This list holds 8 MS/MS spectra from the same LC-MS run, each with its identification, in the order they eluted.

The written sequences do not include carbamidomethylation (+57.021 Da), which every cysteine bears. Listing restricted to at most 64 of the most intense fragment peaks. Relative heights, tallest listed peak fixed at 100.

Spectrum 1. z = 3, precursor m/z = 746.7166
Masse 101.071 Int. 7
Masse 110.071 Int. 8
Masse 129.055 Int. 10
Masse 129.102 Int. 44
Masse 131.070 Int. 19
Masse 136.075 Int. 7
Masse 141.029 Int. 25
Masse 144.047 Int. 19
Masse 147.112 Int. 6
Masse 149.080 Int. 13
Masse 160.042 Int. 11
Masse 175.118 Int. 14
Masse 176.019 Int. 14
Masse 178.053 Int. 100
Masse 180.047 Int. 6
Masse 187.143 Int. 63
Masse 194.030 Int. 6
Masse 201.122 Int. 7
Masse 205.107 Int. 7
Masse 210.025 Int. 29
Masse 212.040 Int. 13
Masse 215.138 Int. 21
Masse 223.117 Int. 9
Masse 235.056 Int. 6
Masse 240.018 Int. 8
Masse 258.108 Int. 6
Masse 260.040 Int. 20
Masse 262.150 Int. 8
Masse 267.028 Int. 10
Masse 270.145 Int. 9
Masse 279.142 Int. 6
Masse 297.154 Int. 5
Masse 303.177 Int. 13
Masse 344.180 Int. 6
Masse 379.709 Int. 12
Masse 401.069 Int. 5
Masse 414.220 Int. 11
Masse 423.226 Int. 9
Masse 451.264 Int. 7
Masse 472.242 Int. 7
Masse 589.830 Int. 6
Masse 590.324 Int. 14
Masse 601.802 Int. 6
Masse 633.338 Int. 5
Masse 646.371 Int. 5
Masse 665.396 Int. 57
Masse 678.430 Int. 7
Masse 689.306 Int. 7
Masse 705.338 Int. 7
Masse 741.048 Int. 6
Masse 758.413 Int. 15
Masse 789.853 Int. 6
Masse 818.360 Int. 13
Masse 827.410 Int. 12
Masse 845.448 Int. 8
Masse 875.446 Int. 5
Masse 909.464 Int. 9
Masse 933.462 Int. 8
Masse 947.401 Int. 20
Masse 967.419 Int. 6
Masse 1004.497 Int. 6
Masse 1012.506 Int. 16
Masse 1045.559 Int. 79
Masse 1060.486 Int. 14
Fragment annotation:
175.118 y1 +R
303.177 y2 +Q
818.360 y6
947.401 y7 +E
1060.486 y8 +I
827.410 y13^2
1012.506 y16^2 +EQI
215.138 b2 +TI
344.180 b3 +E
472.242 b4 +Q
589.830 b10^2
646.371 b11^2 +I
875.446 y14-NH3^2
187.143 a2
101.071 imm Q
110.071 imm H
Sequences that fit: {"TIEQIHKEAKIEEQEEQR": 0.99}

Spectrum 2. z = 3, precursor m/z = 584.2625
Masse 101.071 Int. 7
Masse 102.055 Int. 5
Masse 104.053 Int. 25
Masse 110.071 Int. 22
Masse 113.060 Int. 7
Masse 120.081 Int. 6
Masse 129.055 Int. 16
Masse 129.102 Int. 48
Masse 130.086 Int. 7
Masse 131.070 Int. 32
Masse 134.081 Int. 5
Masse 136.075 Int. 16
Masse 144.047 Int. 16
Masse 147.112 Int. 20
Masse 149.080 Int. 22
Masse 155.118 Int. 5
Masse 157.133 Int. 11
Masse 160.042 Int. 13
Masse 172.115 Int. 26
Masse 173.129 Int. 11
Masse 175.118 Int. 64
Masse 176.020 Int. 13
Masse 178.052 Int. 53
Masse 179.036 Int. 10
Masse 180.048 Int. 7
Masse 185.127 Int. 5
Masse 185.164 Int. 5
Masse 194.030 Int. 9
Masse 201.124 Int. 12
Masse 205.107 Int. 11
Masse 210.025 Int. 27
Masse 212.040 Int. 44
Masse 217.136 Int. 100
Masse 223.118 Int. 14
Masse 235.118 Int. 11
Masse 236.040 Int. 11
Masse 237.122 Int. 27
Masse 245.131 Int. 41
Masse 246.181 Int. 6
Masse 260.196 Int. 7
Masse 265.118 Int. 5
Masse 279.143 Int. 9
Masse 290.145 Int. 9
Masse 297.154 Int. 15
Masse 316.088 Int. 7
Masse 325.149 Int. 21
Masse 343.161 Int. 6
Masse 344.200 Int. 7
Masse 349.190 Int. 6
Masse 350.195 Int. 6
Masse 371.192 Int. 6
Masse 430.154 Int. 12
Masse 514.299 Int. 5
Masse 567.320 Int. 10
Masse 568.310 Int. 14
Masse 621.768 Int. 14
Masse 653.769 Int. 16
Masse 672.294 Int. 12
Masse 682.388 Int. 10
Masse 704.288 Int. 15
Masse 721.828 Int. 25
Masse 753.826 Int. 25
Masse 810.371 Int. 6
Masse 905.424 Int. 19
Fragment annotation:
175.118 y1 +R
290.145 y2 +D
653.769 y10^2
704.288 y11^2 +T
753.826 y12^2 +V
810.371 y13^2 +L
245.131 b2 +ML
344.200 b3 +V
621.768 y10-CH4SO^2
672.294 y11-CH4SO^2
721.828 y12-CH4SO^2
217.136 a2
102.055 imm E
104.053 imm M
Sequences that fit: {"MLVTPENEDRM[+15.9949]EDR": 0.90}

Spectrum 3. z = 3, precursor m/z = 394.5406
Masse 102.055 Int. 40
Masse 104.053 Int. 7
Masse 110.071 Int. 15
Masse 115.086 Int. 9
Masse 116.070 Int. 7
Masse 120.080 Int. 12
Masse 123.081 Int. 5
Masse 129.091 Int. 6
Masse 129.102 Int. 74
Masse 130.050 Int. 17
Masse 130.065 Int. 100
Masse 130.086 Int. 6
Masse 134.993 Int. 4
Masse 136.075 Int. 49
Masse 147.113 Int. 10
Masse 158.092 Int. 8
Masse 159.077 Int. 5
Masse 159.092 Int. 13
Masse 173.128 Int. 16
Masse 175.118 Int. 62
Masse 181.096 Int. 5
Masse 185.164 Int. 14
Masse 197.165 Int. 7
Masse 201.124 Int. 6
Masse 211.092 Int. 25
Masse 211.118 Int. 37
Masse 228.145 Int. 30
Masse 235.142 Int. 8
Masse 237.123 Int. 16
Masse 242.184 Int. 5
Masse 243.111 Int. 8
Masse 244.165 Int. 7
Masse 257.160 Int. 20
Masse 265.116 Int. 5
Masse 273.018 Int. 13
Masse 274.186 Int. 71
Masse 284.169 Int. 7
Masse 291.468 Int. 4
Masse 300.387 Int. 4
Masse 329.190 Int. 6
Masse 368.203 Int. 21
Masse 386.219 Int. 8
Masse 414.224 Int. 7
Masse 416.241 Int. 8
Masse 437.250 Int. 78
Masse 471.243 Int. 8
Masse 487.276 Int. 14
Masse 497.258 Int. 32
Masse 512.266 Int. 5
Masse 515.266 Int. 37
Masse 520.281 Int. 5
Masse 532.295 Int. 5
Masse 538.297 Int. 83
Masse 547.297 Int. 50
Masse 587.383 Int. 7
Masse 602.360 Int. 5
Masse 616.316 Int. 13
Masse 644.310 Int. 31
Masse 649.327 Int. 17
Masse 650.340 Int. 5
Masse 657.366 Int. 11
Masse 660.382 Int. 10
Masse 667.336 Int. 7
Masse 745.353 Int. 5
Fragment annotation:
175.118 y1 +R
274.186 y2 +V
437.250 y3 +Y
538.297 y4 +T
667.336 y5 +E
228.145 b2 +AR
414.224 b3 +W
515.266 b4 +T
644.310 b5 +E
745.353 b6 +T
158.092 y1-NH3
257.160 y2-NH3
520.281 y4-H2O
649.327 y5-H2O
211.118 b2-NH3
497.258 b4-H2O
487.276 a4
616.316 a5
237.123 TY-CO internal
265.116 TY internal
102.055 imm E
136.075 imm Y
159.092 imm W
Sequences that fit: {"ARWTETYVR": 0.99}

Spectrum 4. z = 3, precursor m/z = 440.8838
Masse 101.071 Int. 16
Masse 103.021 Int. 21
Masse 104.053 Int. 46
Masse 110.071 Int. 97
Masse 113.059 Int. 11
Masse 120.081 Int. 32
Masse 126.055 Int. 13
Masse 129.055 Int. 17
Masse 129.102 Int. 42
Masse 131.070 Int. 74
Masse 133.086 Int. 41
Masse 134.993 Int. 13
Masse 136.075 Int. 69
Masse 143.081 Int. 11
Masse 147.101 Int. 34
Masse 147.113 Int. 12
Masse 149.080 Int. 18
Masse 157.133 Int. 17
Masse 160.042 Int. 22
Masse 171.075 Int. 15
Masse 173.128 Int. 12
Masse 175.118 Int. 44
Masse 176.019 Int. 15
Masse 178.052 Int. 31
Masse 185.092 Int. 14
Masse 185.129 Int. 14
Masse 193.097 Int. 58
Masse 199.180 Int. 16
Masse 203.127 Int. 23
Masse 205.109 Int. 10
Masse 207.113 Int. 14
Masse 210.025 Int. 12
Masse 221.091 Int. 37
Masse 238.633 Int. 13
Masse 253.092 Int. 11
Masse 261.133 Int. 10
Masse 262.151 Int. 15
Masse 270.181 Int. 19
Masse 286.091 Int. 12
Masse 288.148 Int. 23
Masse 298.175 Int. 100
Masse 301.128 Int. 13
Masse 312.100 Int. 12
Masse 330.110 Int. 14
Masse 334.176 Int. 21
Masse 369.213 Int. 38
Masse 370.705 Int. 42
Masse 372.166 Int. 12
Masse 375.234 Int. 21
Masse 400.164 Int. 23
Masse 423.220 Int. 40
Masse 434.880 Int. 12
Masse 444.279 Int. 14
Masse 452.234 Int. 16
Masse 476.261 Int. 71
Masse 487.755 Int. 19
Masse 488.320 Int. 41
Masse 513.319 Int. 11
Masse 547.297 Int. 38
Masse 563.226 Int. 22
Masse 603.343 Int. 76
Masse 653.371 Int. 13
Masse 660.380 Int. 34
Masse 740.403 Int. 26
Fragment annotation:
175.118 y1 +R
262.151 y2 +S
375.234 y3 +L
488.320 y4 +L
603.343 y5 +D
740.403 y6 +H
370.705 y6^2
452.234 y7^2 +Y
487.755 y8^2 +A
330.110 b3-NH3
400.164 b4-H2O
563.226 b5-H2O
101.071 a1
434.880 precursor-H2O^3
372.166 AYH internal
104.053 imm M
110.071 imm H
136.075 imm Y
Sequences that fit: {"QSMAYHDLLSR": 0.99}

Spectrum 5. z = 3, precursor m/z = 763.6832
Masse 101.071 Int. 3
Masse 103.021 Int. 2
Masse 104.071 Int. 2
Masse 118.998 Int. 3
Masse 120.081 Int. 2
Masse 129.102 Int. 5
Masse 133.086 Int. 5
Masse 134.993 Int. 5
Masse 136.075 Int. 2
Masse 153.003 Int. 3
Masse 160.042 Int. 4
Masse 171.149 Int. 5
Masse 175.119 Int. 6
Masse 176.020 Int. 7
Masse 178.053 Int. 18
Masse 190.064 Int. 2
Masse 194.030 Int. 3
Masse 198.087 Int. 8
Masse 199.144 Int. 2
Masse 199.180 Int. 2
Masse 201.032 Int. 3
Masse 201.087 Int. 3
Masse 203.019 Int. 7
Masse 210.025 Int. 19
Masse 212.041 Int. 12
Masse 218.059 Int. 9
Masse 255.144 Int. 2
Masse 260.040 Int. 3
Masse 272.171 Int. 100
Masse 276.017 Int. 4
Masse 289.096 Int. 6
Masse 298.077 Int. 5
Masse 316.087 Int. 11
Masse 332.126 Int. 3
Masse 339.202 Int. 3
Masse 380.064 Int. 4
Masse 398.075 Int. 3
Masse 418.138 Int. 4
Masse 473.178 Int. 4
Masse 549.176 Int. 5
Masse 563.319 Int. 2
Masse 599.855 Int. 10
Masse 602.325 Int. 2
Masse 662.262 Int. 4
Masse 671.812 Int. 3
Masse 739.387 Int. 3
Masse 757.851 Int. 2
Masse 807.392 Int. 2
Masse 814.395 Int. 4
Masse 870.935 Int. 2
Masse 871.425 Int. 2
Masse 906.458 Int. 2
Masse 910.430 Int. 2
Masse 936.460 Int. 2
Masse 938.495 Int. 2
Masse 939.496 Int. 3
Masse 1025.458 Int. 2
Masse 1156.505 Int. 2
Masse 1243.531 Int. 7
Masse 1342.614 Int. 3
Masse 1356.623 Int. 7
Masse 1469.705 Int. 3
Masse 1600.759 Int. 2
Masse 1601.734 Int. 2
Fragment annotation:
175.119 y1 +R
272.171 y2 +P
602.325 y5 +SKD
739.387 y6 +H
757.851 y13^2
814.395 y14^2 +I
870.935 y15^2 +I
936.460 y16^2 +M
218.059 b2 +GC
289.096 b3 +A
418.138 b4 +E
549.176 b5 +M
662.262 b6 +I
255.144 y2-NH3
190.064 a2
201.087 AE internal
332.126 AEM internal
101.071 imm Q
Sequences that fit: {"GCAEMIISMDSNQIHSKDPR": 0.99}

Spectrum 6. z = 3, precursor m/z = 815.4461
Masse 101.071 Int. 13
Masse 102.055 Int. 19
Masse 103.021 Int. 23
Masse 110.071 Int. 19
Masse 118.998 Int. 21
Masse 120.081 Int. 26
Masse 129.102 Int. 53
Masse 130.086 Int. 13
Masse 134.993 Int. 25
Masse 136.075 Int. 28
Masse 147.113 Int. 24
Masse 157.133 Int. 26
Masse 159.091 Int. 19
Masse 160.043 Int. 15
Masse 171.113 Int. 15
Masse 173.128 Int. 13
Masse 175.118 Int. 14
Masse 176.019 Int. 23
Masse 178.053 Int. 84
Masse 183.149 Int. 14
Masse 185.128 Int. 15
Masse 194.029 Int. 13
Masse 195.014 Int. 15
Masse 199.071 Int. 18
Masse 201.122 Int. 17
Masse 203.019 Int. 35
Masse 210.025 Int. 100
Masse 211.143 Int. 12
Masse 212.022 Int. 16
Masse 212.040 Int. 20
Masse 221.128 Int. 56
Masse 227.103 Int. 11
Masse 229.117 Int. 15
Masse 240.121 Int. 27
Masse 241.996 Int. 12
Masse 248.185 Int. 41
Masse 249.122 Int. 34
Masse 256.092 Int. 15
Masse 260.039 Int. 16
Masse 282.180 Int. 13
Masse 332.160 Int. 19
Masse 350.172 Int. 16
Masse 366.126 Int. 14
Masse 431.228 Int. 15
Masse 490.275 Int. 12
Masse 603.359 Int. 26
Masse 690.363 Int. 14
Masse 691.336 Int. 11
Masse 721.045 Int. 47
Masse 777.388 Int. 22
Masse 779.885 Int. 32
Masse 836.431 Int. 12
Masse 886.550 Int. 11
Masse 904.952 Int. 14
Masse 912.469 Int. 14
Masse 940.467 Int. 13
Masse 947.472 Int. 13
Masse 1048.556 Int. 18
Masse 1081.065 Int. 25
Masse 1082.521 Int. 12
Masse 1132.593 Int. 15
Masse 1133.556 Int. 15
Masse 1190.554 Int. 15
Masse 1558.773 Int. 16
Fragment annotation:
147.113 y1 +K
691.336 y7
947.472 y10 +GAK
1133.556 y12 +GE
1190.554 y13 +G
1558.773 y17
779.885 y17^2
836.431 y18^2 +L
904.952 y19^2 +H
940.467 y20^2 +A
1081.065 y23^2 +PLA
721.045 y23^3
171.113 b2 +LG
886.550 b9
129.102 y1-H2O
130.086 y1-NH3
102.055 imm E
110.071 imm H
Sequences that fit: {"LGLPLAAHLPASLGGEGAKDSVGGEK": 0.90}

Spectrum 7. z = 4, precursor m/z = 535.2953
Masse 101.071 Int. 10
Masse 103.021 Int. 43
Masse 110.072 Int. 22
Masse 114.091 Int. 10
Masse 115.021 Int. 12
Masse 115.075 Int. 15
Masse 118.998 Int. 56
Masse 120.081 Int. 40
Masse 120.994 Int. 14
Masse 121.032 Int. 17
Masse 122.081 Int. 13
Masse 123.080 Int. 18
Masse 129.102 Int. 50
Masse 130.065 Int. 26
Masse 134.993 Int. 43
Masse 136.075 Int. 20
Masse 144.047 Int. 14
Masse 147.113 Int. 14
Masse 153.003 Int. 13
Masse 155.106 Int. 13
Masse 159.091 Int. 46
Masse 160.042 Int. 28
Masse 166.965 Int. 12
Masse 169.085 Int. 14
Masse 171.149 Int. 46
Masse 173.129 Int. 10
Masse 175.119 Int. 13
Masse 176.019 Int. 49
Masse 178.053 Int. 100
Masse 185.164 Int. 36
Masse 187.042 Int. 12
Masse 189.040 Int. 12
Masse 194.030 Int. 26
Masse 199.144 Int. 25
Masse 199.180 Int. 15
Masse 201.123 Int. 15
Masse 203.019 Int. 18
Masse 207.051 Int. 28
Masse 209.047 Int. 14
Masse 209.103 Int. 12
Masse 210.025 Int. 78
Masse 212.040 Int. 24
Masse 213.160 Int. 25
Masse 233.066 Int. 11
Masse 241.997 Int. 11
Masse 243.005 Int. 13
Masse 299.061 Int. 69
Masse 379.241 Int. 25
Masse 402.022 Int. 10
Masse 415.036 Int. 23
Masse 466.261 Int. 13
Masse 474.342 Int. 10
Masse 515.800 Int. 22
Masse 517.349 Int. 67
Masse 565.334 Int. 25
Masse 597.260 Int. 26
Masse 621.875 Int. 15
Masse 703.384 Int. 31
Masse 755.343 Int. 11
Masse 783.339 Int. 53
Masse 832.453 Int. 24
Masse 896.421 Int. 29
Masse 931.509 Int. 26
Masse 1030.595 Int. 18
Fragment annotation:
147.113 y1 +K
474.342 y4 +AKK
832.453 y7 +END
931.509 y8 +V
466.261 y8^2
1030.595 y9 +V
515.800 y9^2
565.334 y10^2 +V
621.875 y11^2 +I
209.103 b2 +AH
597.260 b6
783.339 b7 +W
896.421 b8 +L
129.102 y1-H2O
755.343 a7
110.072 imm H
159.091 imm W
Sequences that fit: {"AHSSVDWLIVVVENDAKKK": 0.99}

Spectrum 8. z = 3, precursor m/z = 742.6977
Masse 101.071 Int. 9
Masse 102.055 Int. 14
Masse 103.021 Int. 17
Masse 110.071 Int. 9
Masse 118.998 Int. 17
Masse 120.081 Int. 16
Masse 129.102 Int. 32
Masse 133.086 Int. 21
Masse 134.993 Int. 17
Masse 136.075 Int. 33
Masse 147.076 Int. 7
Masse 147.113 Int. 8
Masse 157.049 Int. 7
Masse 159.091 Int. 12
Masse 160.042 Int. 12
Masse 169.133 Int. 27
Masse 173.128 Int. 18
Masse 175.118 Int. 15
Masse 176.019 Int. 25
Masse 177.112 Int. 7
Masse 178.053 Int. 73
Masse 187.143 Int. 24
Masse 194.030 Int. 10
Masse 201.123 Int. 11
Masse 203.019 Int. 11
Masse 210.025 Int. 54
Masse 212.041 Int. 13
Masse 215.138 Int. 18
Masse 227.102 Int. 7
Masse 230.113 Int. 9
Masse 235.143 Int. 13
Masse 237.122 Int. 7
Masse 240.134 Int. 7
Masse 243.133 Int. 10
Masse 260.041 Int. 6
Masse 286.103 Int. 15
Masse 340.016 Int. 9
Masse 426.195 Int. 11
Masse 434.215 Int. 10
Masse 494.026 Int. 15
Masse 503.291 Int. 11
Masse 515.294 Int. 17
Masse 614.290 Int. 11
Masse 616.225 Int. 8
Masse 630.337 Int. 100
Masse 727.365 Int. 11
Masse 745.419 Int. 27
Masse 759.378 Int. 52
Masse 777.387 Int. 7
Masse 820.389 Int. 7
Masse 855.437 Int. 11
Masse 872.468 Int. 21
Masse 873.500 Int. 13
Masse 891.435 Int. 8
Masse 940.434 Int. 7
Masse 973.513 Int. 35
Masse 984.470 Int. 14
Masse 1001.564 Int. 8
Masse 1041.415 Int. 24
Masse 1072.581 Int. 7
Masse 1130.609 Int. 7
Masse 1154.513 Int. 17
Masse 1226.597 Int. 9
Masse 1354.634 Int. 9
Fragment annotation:
175.118 y1 +R
434.215 y3 +CV
630.337 y5 +PV
759.378 y6 +E
872.468 y7 +I
973.513 y8 +T
1072.581 y9 +V
426.195 b5
1041.415 b10
1154.513 b11 +L
1354.634 b13 +VT
855.437 y7-NH3
616.225 PEMEE internal
102.055 imm E
Sequences that fit: {"AAGPEPEMEELVTIEPVCVR": 0.90}
Apparently also in the isolation window: RQEAELQELEQKLEAGLSR (3+, m/z 743.06): y5 503.291, b5 614.290, y7 745.419, b8 984.470, y9 1001.564, y10 1130.609, b10 1226.597

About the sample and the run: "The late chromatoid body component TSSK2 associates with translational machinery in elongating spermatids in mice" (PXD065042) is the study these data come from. Organism(s): Mus musculus. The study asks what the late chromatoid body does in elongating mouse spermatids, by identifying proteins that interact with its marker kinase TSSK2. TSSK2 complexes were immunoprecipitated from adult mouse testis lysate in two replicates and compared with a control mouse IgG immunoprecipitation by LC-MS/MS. Sample conditions: strain: C57BL/6; material: testis lysate; treatment: anti-TSSK2 immunoprecipitation; extract: co-immunoprecipitation on Protein G beads. enzyme=trypsin. Precursors were fragmented using HCD; instrument: Q Exactive HF.